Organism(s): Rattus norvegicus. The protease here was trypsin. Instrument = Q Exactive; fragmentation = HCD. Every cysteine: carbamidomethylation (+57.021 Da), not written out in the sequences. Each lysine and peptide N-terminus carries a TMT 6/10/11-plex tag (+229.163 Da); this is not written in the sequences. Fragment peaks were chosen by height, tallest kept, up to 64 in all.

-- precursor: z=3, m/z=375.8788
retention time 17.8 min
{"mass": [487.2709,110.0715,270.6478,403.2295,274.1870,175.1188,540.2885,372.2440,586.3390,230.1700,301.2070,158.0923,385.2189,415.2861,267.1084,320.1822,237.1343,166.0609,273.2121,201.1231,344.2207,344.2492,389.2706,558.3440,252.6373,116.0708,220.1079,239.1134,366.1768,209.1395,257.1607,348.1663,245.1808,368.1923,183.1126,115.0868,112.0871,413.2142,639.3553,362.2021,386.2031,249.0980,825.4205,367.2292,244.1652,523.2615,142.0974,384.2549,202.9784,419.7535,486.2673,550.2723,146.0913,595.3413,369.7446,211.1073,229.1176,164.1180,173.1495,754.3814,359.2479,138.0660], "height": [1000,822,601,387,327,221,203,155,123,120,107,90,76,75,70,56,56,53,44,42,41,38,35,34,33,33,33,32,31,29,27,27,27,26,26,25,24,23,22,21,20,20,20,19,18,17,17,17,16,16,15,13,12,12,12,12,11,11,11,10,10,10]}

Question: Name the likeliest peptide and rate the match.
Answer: AADVHEVR
Certainty: 0.99

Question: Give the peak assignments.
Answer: {"immonium H": 110.0715, "immonium R-NH3": 112.0871, "y1-NH3": 158.0923, "y1": 175.1188, "internal EV-CO": 201.1231, "internal VH-CO": 209.1395, "internal EV-H2O": 211.1073, "internal EV": 229.1176, "tag ion": 230.1700, "internal VH": 237.1343, "internal HE-CO": 239.1134, "internal HE-H2O": 249.0980, "y2-NH3": 257.1607, "internal HE": 267.1084, "y4++": 270.6478, "a1": 273.2121, "y2": 274.1870, "b1": 301.2070, "y5++": 320.1822, "a2": 344.2492, "internal VHE-H2O": 348.1663, "b5++": 362.2021, "internal VHE": 366.1768, "b2": 372.2440, "y3-H2O": 385.2189, "y3-NH3": 386.2031, "y3": 403.2295, "y7++": 413.2142, "b3": 487.2709, "y4-NH3": 523.2615, "y4": 540.2885, "a4": 558.3440, "b4": 586.3390, "y5": 639.3553, "y6": 754.3814, "y7": 825.4205}